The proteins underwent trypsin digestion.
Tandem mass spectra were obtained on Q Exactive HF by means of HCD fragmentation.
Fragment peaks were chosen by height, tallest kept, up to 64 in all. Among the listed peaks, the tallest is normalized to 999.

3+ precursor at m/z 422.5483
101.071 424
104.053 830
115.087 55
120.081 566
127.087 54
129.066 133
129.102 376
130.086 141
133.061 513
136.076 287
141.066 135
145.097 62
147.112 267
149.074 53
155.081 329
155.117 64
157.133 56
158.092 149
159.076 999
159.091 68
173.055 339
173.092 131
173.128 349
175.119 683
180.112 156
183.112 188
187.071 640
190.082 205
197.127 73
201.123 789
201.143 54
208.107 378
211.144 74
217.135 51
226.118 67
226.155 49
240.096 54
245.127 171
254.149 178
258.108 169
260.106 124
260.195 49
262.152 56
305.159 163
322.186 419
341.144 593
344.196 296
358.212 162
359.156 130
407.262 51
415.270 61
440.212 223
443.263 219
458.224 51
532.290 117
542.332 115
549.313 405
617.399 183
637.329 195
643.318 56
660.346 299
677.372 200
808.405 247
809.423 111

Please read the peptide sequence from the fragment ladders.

The precursor's neutral mass is 1264.623 Da, given m/z 422.5483 and charge 3+.

y ladder (C-terminus first), start = water + proton (19.018):
y1 175.119: +156.101 = R
y2 322.186: +147.067 = F
y4 549.313: +227.127 = possibly A + R, or L/I + N, or Q + V
y5 677.372: +128.059 = Q
y6 808.405: +131.033 = M
What is left from the last y ion to MH+: 457.23 = a gap, not read here

The b series is read from the N-terminus and starts from a proton (1.007):
b(n) 187.071: +186.064 = possibly W, or A + D, or E + G
b(n) 258.108: +71.037 = A
b(n) 359.156: +101.048 = T
b(n) 458.224: +99.068 = V

Putting the steps together: {186.064}ATVMQ{227.127}FR. This is not a full sequence.

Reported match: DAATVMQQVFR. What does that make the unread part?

- DA: calculated 186.064, observed 186.064
- QV: calculated 227.127, observed 227.127
Total: 1264.623 Da calculated, 1264.623 Da from the precursor.

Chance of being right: 0.99
Fragment ions: [(101.071, "imm Q"), (104.053, "imm M"), (120.081, "imm F"), (145.097, "internal AT-28"), (155.081, "internal AT-18"), (158.092, "y1-17"), (159.076, "a2"), (173.092, "internal AT"), (173.128, "internal TV-28"), (175.119, "y1"), (183.112, "internal TV-18"), (187.071, "b2"), (201.123, "internal TV"), (240.096, "b3-18"), (258.108, "b3"), (260.106, "internal MQ"), (305.159, "y2-17"), (322.186, "y2"), (341.144, "b4-18"), (359.156, "b4"), (440.212, "b5-18"), (458.224, "b5"), (532.290, "y4-17"), (549.313, "y4"), (660.346, "y5-17"), (677.372, "y5"), (808.405, "y6")]